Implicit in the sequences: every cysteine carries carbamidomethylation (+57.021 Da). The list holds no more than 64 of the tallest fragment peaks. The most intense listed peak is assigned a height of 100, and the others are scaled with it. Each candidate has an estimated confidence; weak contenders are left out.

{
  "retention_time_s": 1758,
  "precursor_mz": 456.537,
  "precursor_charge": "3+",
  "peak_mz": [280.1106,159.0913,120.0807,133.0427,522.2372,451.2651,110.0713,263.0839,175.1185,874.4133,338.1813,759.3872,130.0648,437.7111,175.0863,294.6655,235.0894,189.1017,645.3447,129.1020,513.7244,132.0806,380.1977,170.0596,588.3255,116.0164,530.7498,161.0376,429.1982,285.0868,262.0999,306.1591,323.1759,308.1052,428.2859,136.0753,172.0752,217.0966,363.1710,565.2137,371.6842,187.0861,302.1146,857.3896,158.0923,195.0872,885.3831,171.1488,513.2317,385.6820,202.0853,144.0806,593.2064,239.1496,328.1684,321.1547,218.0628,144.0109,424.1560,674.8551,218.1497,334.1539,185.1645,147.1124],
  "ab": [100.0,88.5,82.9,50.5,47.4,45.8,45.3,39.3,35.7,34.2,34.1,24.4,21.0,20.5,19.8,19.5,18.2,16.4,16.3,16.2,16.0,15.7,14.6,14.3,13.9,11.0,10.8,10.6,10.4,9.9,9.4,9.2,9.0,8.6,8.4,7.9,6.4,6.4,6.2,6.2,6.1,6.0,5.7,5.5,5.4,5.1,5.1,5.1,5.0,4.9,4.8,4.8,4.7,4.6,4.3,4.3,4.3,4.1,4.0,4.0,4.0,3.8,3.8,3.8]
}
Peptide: CFWDNGHLYR, probability 0.99
Calculated monoisotopic mass: 1366.5877 Da
Bonds covered: 8 of 9
Species: Homo sapiens
Precursor neutral mass: 1366.589 Da
Ion assignments:
H immonium 110.0713
F immonium 120.0807
a1 133.0427
Y immonium 136.0753
y1-17 158.0923
W immonium 159.0913
y1 175.1185
int GH 195.0872
a2 280.1106
y4^2 294.6655
int WD 302.1146
int FW-28 306.1591
b2 308.1052
y2-17 321.1547
y5^2 323.1759
int FW 334.1539
y2 338.1813
y6-17^2 371.6842
y6^2 380.1977
int DNGH 424.1560
y7-17^2 429.1982
y7^2 437.7111
y3 451.2651
y8-17^2 522.2372
y8^2 530.7498
y4 588.3255
y5 645.3447
y6 759.3872
y7-17 857.3896
y7 874.4133

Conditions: Material from Homo sapiens was analysed. The sample: material: urine; clinical group: healthy; extract: protein fraction (ultrafiltration retentate, digested); fraction: fraction 7-9; method: LC-MS/MS, Q Exactive. The technique used to fragment the peptides was HCD.